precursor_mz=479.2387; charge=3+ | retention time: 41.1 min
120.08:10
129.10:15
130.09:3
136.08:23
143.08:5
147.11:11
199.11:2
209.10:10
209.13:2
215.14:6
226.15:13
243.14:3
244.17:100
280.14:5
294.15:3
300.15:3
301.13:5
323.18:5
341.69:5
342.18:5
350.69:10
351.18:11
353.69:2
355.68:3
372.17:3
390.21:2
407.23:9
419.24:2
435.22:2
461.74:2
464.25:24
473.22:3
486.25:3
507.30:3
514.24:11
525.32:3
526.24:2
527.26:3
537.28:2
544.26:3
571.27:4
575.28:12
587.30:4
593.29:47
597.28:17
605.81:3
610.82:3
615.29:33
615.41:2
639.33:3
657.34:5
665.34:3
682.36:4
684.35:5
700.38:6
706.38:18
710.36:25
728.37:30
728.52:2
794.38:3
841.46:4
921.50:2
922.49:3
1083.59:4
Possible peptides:
#1 PEGVMKEQFTGGR	medium, 65%
Precursor neutral mass: 1434.694 Da
Labelled peaks: 390.21 = y4; 537.28 = y5; 665.34 = y6; 794.38 = y7; 922.49 = y8; 461.74 = y8^2; 527.26 = y9^2; 514.24 = b5; 199.11 = a2; 120.08 = Imm-F

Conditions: The origin of the sample is Dicentrarchus labrax. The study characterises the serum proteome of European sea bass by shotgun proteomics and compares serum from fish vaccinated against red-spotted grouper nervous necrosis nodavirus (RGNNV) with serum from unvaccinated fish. Experimental condition: material: blood serum. Proteolysis: trypsin. MS/MS acquired on Orbitrap Exploris 480.